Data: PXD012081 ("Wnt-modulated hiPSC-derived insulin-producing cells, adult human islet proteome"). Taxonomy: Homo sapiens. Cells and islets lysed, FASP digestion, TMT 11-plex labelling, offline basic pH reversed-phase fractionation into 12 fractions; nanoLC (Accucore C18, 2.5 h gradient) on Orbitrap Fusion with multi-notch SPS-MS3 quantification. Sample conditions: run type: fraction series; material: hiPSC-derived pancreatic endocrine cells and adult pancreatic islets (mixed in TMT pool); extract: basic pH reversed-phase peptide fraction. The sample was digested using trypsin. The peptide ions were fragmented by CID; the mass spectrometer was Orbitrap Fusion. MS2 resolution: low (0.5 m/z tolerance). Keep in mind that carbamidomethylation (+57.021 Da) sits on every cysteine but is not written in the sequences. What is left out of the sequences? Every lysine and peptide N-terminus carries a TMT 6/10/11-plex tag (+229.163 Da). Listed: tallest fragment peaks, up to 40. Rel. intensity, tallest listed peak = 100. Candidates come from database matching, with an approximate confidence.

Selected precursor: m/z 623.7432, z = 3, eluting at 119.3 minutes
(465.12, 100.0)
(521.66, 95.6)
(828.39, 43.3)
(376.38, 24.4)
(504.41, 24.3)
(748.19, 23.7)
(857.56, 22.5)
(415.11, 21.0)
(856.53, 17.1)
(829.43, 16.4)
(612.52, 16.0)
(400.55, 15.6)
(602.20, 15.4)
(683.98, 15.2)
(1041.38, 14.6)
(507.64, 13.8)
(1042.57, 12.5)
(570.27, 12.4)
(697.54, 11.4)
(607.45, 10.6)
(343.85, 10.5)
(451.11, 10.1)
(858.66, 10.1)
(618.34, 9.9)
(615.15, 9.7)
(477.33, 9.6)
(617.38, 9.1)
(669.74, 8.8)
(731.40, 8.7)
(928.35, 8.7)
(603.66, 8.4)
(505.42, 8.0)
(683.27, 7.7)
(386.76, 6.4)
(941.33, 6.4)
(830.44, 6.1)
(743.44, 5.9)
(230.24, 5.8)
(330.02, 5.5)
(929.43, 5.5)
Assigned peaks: b2^2+ (343.85), y1 (376.38), b3^2+ (400.55), y5^2+ (415.11), b4^2+ (465.12), y2 (504.41), y2 13C (505.42), b5^2+ (521.66), b6^2+ (570.27), y3 (617.38), b8^2+ (683.27), y4 (731.40), y5 (828.39), y5 13C (829.43), y6 (941.33)
Likeliest peptide: KVIELPNIQK (99%)
Backbone bonds with an ion: 8 of 9
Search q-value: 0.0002
Protein's organism: Homo sapiens